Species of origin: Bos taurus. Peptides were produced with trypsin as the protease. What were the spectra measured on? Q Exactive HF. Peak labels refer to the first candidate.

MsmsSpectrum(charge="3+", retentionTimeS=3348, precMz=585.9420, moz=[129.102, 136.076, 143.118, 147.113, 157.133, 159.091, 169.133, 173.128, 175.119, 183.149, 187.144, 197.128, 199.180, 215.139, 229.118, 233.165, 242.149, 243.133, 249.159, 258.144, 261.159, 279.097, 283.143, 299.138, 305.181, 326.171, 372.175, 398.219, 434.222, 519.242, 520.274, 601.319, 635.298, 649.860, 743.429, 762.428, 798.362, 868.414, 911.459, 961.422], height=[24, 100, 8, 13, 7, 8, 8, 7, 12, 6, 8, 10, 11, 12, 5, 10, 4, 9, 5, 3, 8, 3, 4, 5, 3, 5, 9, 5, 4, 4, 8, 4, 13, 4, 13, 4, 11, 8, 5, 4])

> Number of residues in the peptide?
A total of 14 residues.

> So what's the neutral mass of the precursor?
Result 1754.804 Da; calc: (m/z − 1.00728) × 3.

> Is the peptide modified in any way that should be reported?
No, there is none to report.

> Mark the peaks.
147.113 y1 +K, 305.181 y3 +TG, 520.274 y5 +TN, 635.298 y6 +D, 798.362 y7 +Y, 961.422 y8 +Y, 243.133 b2 +IE, 372.175 b3 +E, 129.102 y1-H2O, 215.139 a2, 233.165 internal IF-CO, 261.159 internal IF, 279.097 internal YD, 519.242 internal EEIF, 136.076 imm. Y

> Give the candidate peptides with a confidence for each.
1. IEEIFYYYDTNTGK - confident, 99%

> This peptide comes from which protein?
Olfactomedin 4 (OLFM4, F1MVJ8), residues 480 to 493.